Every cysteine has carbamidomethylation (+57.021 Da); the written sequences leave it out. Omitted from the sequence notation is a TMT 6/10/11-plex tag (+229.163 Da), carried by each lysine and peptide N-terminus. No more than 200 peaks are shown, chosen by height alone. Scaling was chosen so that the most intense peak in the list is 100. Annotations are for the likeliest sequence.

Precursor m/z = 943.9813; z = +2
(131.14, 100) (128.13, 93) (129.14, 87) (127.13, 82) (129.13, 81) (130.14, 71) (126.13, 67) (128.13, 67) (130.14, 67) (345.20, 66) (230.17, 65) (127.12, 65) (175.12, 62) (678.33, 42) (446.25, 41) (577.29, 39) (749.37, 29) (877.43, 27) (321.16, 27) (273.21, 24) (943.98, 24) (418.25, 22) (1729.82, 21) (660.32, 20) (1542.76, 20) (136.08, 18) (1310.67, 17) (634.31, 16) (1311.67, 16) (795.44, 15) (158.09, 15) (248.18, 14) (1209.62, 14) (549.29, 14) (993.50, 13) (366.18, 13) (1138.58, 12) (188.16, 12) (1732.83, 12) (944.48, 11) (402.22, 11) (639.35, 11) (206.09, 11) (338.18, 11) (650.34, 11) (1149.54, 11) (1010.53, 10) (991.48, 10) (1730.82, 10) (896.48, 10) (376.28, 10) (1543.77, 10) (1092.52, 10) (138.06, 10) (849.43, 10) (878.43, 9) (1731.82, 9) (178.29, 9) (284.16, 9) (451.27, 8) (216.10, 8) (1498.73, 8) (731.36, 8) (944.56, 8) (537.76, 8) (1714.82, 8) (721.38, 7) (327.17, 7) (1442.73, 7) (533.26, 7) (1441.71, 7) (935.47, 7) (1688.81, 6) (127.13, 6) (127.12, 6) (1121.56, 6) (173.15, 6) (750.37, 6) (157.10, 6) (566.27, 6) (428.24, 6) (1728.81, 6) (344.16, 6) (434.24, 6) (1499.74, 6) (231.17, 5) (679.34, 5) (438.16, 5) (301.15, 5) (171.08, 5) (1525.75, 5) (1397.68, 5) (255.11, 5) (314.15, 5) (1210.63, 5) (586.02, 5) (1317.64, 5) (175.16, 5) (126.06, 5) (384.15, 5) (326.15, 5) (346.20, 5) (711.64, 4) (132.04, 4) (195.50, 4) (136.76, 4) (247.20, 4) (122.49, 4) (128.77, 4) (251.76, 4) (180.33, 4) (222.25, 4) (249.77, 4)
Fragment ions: y1 = 175.12; y2 = 338.18; y3 = 451.27; y5 = 639.35; y7 = 795.44; y8 = 896.48; y9 = 1010.53; y10 = 1138.58; y11 = 1209.62; y12 = 1310.67; y13 = 1441.71; y14 = 1542.76; b1 = 345.20; b2 = 446.25; b3 = 577.29; b4 = 678.33; b5 = 749.37; b6 = 877.43; b7 = 991.48; b8 = 1092.52; b9 = 1149.54; y1-NH3 = 158.09; y2-NH3 = 321.16; y3-NH3 = 434.24; y9-NH3 = 993.50; y10-NH3 = 1121.56; b2-H2O = 428.24; b4-H2O = 660.32; b5-H2O = 731.36; b11-H2O = 1317.64; a2 = 418.25; a3 = 549.29; a4 = 650.34; a5 = 721.38; a6 = 849.43; precursor-NH3(2+) = 935.47; precursor(2+) = 943.98; int. GV = 157.10; int. NT = 216.10; int. TAQ = 301.15; int. AQN = 314.15; int. QNT-H2O = 326.15; int. QNT = 344.16; immonium Y = 136.08; whole tag = 230.17; reporter = 126.13; reporter = 127.12; reporter = 127.12; reporter = 127.13; reporter = 127.13; reporter = 128.13; reporter = 128.13; reporter = 129.13; reporter = 129.14; reporter = 130.14; reporter = 130.14; reporter = 131.14; whole tag M+1 = 231.17; b1 M+1 = 346.20; b4 M+1 = 679.34; b5 M+1 = 750.37; b6 M+1 = 878.43; precursor(2+) M+1 = 944.48; y11 M+1 = 1210.63; y12 M+1 = 1311.67; y14 M+1 = 1543.77
Candidate sequences:
1. DTMTAQNTGVSTLYR: 0.99
Theoretical neutral mass: 1885.9407 Da; Error: +3.9 ppm; Cleavages seen: 13 of 14; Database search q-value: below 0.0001; Source protein: Catenin delta-2 (Ctnnd2, O35927); Location: 1133-1147; Precursor neutral mass: 1885.948 Da; Order taken from the database: S11-T12

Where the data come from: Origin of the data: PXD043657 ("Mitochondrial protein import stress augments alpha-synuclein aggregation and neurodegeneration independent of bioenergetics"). Biological source: Mus musculus. Mouse model of Parkinson disease expressing A53T alpha-synuclein was compared with the same model carrying a mild mitochondrial protein import clogger (Ant1 mutant). Detergent-insoluble fractions of spinal cord were analysed by TMT proteomics to find co-aggregating mitochondrial proteins. Sample details: material: spinal cord, Triton X-100 insoluble fraction; extract: 0.5% Triton X-100 insoluble fraction. The peptides come from proteins digested with trypsin. The instrument used was Orbitrap Fusion Lumos.